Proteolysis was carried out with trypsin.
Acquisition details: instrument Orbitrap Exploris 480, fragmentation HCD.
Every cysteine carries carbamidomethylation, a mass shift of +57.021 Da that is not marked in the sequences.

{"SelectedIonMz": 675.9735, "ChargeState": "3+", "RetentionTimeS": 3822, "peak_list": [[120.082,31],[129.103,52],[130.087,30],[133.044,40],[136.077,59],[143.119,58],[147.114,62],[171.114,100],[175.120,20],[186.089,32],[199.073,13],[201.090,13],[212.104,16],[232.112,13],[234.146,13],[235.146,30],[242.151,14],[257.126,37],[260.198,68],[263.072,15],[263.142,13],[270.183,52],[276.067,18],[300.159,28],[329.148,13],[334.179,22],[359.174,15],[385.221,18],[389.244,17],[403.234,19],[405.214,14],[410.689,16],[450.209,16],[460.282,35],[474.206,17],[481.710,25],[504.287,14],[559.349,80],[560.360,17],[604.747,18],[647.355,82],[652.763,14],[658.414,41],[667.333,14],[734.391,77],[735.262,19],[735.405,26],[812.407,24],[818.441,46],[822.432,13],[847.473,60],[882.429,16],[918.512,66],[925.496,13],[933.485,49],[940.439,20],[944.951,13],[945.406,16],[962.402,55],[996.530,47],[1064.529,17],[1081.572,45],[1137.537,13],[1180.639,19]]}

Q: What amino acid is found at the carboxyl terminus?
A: K (lysine).

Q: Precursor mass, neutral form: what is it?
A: M = (m/z − 1.00728) × 3 = 2024.899 Da.

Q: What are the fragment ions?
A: 129.10 is y1-H2O, 130.09 is y1-NH3, 133.04 is imm C(cam), 147.11 is y1, 199.07 is b2-CH4SO, 260.20 is y2, 263.07 is b2, 270.18 is internal VVA, 300.16 is internal VAE, 385.22 is internal RDL, 389.24 is y3, 460.28 is y4, 474.21 is internal DLNM, 481.71 is b8(2+), 559.35 is y5, 604.75 is b10(2+), 658.41 is y6, 735.26 is b6, 818.44 is y7, 882.43 is y15(2+), 933.49 is y8, 962.40 is b8, 1064.53 is y9

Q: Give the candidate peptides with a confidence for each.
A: M(+15.99)DNSRDLNMDCVVAEIK
ID confidence: 99%

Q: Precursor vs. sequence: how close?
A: The calculated value is m/z 675.9728, and the resulting error is +1.0 ppm.

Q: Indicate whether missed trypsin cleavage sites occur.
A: Missed sites: 1, after R5.

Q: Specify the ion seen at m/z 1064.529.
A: The ion at m/z 1064.529 is y9, corresponding to the last 9 residues (MDCVVAEIK), charge 1+.

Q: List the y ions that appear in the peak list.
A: y1, y2, y3, y4, y5, y6, y7, y8, y9 and y15.